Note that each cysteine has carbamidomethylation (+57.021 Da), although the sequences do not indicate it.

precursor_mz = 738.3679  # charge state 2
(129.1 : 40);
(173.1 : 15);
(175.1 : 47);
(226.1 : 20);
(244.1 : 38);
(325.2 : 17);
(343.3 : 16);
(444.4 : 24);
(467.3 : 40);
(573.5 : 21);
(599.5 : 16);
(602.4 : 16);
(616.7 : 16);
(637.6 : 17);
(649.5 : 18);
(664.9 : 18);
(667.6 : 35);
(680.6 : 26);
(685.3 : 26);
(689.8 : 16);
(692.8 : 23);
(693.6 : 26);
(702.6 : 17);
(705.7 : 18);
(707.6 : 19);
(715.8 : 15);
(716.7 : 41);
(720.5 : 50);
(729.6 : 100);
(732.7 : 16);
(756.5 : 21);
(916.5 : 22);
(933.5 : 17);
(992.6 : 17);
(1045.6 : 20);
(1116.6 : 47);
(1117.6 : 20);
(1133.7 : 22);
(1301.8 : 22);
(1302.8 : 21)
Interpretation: AATVAECAEELRR
How sure: firm, 99%
Mods: only the fixed ones | Formula: C59H102N20O22S | Theoretical neutral mass: 1474.7198 Da | Precursor mass error: +1.0 ppm | Matched intensity: 59% | Cleavages seen: 8 of 12 | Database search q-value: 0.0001 | Precursor neutral mass: 1474.721 Da
Annotation: 175.1: y1, 226.1: b3-H2O, 244.1: b3, 325.2: b4-H2O, 343.3: b4, 444.4: y3, 467.3: y7++, 573.5: y4, 667.6: y11++, 685.3: b7-H2O, 702.6: y5, 729.6: precursor-H2O++, 756.5: b8-H2O or y6-NH3, 916.5: y7-NH3, 933.5: y7, 1045.6: y8-NH3, 1116.6: y9-NH3, 1117.6: y9-NH3 M+1, 1133.7: y9, 1301.8: b12, 1302.8: b12 M+1

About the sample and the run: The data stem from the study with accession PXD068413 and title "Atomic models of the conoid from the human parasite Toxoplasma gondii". Taxon: Toxoplasma gondii. Proteins were proteolysed with trypsin. The instrument used was Orbitrap Eclipse. The fragment scans are low resolution (about ±0.5 m/z).